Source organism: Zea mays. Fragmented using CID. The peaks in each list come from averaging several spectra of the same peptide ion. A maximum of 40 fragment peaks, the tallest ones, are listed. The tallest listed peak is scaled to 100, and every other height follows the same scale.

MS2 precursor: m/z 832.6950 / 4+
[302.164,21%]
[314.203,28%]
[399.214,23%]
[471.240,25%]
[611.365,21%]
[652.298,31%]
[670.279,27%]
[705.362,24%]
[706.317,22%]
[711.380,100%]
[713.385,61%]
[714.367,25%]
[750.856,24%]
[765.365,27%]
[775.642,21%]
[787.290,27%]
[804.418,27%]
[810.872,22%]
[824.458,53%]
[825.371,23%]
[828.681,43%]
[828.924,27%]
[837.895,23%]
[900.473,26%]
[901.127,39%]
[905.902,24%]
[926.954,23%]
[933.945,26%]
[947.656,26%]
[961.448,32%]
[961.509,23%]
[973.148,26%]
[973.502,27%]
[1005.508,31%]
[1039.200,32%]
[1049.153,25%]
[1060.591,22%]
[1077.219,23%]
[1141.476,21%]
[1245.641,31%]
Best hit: VLTVTDAYGYLSQEHDITTLGLLLGLAASHR (60%)
Marked peaks:
mz,ion
302.164,internal TVT
314.203,b3
399.214,y3
711.380,y7
824.458,y8
900.473,y25³⁺
1005.508,y28³⁺
1039.200,y29³⁺